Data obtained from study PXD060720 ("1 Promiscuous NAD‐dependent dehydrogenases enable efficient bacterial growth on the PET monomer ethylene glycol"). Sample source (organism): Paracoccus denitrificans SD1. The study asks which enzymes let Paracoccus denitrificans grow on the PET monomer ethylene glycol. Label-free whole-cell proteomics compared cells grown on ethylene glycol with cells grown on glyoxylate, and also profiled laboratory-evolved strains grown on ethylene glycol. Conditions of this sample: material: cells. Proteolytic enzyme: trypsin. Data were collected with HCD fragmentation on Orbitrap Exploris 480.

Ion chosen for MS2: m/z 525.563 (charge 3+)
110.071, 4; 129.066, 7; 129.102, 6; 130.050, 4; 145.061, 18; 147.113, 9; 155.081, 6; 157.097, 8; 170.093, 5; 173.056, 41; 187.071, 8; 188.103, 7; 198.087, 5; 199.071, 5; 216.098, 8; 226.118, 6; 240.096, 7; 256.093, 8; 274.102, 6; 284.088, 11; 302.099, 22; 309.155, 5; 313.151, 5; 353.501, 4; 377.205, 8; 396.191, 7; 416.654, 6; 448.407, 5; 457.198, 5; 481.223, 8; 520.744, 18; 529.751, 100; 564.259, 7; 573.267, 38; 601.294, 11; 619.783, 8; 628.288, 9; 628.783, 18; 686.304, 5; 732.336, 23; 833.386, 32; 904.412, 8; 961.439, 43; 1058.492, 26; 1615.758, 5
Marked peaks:
- y1, 147.113
- y3, 377.205
- y5, 601.294
- y6, 732.336
- y7, 833.386
- y8, 904.412
- y9, 961.439
- y9++, 481.223
- y10, 1058.492
- y10++, 529.751
- y11++, 573.267
- b2, 173.056
- b3, 302.099
- y1-H2O, 129.102
- y10-H2O++, 520.744
- y11-H2O++, 564.259
- y12-H2O++, 628.288
- y12-NH3++, 628.783
- b3-H2O, 284.088
- a2, 145.061
- a3, 274.102
- internal GA, 129.066
- internal PG, 155.081
- internal GE, 187.071
- internal QS-CO, 188.103
- internal QS-H2O, 198.087
- internal QS, 216.098
- internal PGA, 226.118
- internal QSP, 313.151
- imm H, 110.071
Best hit: DGEQSPGATMSHTEK
P(correct): 0.99
PTMs: none; Monoisotopic mass: 1573.6678 Da; Bond coverage: 11 of 14; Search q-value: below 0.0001; Organism: Paracoccus denitrificans; Observed mass: 1573.667 Da; Stretches of unproven order: D1-G2, S11-H12, T13-E14